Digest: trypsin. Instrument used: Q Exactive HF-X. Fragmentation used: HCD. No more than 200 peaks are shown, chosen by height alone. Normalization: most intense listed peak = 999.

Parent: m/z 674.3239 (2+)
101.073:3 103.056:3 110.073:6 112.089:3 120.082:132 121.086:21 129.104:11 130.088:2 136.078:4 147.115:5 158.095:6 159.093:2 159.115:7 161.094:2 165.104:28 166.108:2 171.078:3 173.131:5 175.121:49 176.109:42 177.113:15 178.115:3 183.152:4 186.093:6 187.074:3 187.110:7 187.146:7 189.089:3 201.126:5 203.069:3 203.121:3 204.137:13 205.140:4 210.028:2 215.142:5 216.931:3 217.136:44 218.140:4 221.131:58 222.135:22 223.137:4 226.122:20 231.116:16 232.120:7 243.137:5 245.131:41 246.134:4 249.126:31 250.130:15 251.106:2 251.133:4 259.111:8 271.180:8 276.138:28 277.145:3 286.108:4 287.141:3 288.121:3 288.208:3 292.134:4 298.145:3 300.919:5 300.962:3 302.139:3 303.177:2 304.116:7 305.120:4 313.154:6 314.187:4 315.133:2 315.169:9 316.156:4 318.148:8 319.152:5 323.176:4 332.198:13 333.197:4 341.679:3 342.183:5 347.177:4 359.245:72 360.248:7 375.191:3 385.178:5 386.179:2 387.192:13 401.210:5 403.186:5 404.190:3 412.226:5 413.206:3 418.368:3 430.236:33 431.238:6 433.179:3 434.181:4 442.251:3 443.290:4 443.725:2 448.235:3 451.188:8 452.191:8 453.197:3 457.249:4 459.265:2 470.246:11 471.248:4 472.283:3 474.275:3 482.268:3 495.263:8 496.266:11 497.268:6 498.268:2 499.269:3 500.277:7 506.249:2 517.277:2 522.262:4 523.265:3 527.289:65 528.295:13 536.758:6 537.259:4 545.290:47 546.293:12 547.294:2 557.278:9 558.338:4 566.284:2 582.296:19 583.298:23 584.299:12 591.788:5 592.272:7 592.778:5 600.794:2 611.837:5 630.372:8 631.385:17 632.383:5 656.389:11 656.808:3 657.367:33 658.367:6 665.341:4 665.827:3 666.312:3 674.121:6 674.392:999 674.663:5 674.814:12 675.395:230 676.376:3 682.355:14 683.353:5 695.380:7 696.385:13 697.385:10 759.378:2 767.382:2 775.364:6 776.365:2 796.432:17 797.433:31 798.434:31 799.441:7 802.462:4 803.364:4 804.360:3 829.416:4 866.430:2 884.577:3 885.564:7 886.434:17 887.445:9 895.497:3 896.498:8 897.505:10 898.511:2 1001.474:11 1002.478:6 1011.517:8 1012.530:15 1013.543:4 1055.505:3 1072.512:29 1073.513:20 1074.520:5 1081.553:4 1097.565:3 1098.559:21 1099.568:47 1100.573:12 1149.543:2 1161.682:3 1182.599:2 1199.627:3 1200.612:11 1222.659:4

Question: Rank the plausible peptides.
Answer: FQADGFHPSWR [firm, 99%]

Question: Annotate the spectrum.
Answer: 101.073 is imm Q, 110.073 is imm H, 112.089 is imm R-NH3, 120.082 is imm F, 121.086 is imm F isotope, 158.095 is y(1)-NH3, 159.093 is imm W, 175.121 is y(1), 259.111 is b(2)-NH3, 276.138 is b(2), 315.133 is QAD internal, 341.679 is y(5)++, 347.177 is b(3), 443.725 is y(7)++, 448.235 is y(3), 536.758 is y(9)++, 537.259 is y(9)++ isotope, 545.290 is y(4), 546.293 is y(4) isotope, 547.294 is y(4) 2nd isotope, 591.788 is y(10)-H2O++, 592.272 is y(10)-NH3++, 592.778 is y(10)-NH3++ isotope, 600.794 is y(10)++, 682.355 is y(5), 683.353 is y(5) isotope, 775.364 is a(7), 776.365 is a(7) isotope, 803.364 is b(7), 829.416 is y(6), 886.434 is y(7), 1001.474 is y(8), 1002.478 is y(8) isotope, 1072.512 is y(9), 1073.513 is y(9) isotope, 1074.520 is y(9) 2nd isotope
Probable second peptide in the scan: FTSDVTLSYQGK (2+, m/z 673.34): 147.115 is y(1), 204.137 is y(2), 249.126 is b(2), 332.198 is y(3), 451.188 is b(4), 495.263 is y(4), 582.296 is y(5), 695.380 is y(6), 796.432 is y(7), 895.497 is y(8), 1097.565 is y(10)